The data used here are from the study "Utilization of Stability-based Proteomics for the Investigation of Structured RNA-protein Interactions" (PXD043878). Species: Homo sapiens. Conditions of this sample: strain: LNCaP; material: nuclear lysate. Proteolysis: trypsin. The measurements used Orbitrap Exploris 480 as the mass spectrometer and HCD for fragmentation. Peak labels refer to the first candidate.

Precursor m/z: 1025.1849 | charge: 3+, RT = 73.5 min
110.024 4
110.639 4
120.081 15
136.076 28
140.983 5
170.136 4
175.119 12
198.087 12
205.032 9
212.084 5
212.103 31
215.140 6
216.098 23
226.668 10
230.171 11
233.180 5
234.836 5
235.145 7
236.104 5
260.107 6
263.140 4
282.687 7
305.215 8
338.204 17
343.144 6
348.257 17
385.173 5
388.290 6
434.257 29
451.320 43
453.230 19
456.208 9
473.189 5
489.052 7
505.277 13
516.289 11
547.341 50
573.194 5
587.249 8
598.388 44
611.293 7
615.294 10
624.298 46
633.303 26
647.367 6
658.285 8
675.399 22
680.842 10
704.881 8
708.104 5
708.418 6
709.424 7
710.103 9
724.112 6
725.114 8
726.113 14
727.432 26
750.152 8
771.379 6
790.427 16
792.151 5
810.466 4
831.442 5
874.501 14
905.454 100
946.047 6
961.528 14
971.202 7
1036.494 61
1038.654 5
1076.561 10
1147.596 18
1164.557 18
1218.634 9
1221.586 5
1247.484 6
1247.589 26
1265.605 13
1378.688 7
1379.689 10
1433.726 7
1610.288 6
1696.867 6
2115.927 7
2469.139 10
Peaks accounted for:
| m/z | ion |
|---|---|
| 451.32 | y1+ |
| 598.39 | y2+ |
| 727.43 | y3+ |
| 874.50 | y4+ |
| 961.53 | y5+ |
| 1076.56 | y6+ |
| 1147.60 | y7+ |
| 1218.63 | y8+ |
| 1433.73 | y10+ |
| 434.26 | b1+ |
| 547.34 | b2+ |
| 675.40 | b3+ |
| 790.43 | b4+ |
| 905.45 | b5+ |
| 1036.49 | b6+ |
| 1164.56 | b7+ |
| 1265.61 | b8+ |
| 1378.69 | b9+ |
| 709.42 | y3-H2O+ |
| 1247.59 | b8-H2O+ |
| 198.09 | internal NT-H2O |
| 215.14 | internal TL |
| 216.10 | internal NT |
| 235.15 | internal YV-CO |
| 260.11 | internal MQ |
| 263.14 | internal YV |
| 120.08 | imm F |
| 136.08 | imm Y |
| 305.22 | whole tag |
| 1379.69 | b9+ 13C |
Top candidate: (tmtpro)-EIQDDMQTLYVNTAADSFEFK(tmtpro) (confidence 99%)
Modifications: a TMTpro tag on the N-terminus and a TMTpro tag on K21; Formula: C124[13C]14H211N27[15N]4O45S; Calculated monoisotopic mass: 3072.5247 Da; Bonds covered: 18 of 20; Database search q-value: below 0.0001; Protein match: Structural maintenance of chromosomes flexible hinge domain-containing protein 1 (SMCHD1, A6NHR9); Position in protein: 394-414; Protein's organism: Homo sapiens